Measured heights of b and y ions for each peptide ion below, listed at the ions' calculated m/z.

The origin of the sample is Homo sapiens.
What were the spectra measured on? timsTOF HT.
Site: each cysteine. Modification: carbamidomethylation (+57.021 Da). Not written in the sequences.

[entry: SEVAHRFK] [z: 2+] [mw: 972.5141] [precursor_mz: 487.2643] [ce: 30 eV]
# Ion m/z	Height %	Ion
217.082	8	b2
294.181	5	y2
316.150	15	b3
387.187	3	b4
450.282	16	y3
524.246	2	b5
587.341	38	y4
658.378	100	y5
680.347	3	b6
757.447	54	y6
827.416	3	b7
886.489	4	y7
$$$$

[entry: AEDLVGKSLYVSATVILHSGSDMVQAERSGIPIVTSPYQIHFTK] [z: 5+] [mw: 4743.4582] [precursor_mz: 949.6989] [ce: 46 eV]
# Ion m/z	Height %	Ion
248.160	55	y2
316.114	100	b3
429.198	53	b4
517.277	63	y8²⁺
528.266	44	b5
532.288	35	y4
560.793	61	y9²⁺
585.288	71	b6
631.835	68	b12²⁺
645.372	36	y5
667.354	73	b13²⁺
765.919	89	y13²⁺
773.430	39	y6
800.415	26	b8
936.494	86	y7
949.025	62	b18²⁺
1021.052	58	b20²⁺
1033.547	44	y8
1072.579	55	y19²⁺
1120.579	45	y9
1122.081	46	b22²⁺
1175.631	44	b11
1221.626	47	y10
$$$$

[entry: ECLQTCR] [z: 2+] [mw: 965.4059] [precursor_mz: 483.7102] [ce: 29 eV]
# Ion m/z	Height %	Ion
290.081	38	b2
335.150	22	y2
403.165	23	b3
436.197	49	y3
564.256	72	y4
677.340	100	y5
837.371	9	y6
$$$$

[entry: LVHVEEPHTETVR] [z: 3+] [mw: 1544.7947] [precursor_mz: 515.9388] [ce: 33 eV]
# Ion m/z	Height %	Ion
274.187	6	y2
303.166	5	y5²⁺
350.219	23	b3
354.190	7	b6²⁺
371.696	29	y6²⁺
375.235	12	y3
402.716	7	b7²⁺
420.222	6	y7²⁺
449.287	6	b4
471.246	4	b8²⁺
484.743	5	y8²⁺
504.278	24	y4
521.769	3	b9²⁺
549.265	11	y9²⁺
578.330	13	b5
586.291	3	b10²⁺
598.799	13	y10²⁺
605.325	100	y5
667.328	4	y11²⁺
686.349	2	b12²⁺
707.372	8	b6
742.384	32	y6
804.425	2	b7
839.437	34	y7
968.480	18	y8
1097.522	26	y9
1196.591	9	y10
$$$$

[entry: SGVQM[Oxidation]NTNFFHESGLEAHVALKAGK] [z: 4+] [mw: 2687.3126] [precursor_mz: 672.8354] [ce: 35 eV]
# Ion m/z	Height %	Ion
275.171	38	y3
403.266	38	y4
412.261	52	y8²⁺
447.780	100	y9²⁺
516.350	44	y5
519.223	23	b5
587.388	20	y6
597.354	36	y12²⁺
633.266	22	b6
640.870	34	y13²⁺
686.456	69	y7
705.391	83	y14²⁺
734.314	40	b7
773.920	85	y15²⁺
823.515	17	y8
833.370	29	b15²⁺
847.455	41	y16²⁺
848.357	24	b8
894.552	51	y9
978.010	62	y18²⁺
1028.534	22	y19²⁺
1085.556	37	y20²⁺
$$$$

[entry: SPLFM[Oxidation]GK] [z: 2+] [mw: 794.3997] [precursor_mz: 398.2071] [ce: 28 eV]
# Ion m/z	Height %	Ion
204.134	8	y2
298.176	3	b3
351.170	50	y3
445.245	2	b4
498.238	69	y4
592.280	3	b5
611.322	100	y5
708.375	18	y6
$$$$

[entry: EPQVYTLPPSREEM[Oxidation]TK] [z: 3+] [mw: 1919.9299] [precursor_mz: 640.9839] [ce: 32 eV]
# Ion m/z	Height %	Ion
227.103	3	b2
248.160	5	y2
355.161	7	b3
395.196	3	y3
454.230	5	b4
497.237	16	y8²⁺
524.238	5	y4
545.763	100	y9²⁺
602.306	50	y10²⁺
617.293	6	b5
652.829	29	y11²⁺
653.281	6	y5
699.357	3	b12²⁺
718.341	5	b6
734.361	25	y12²⁺
783.895	45	y13²⁺
809.382	5	y6
831.425	3	b7
847.925	17	y14²⁺
896.414	4	y7
896.451	5	y15²⁺
928.477	4	b8
993.467	23	y8
1025.530	5	b9
1090.520	20	y9
1203.604	4	y10
1304.651	2	y11
1467.715	4	y12
$$$$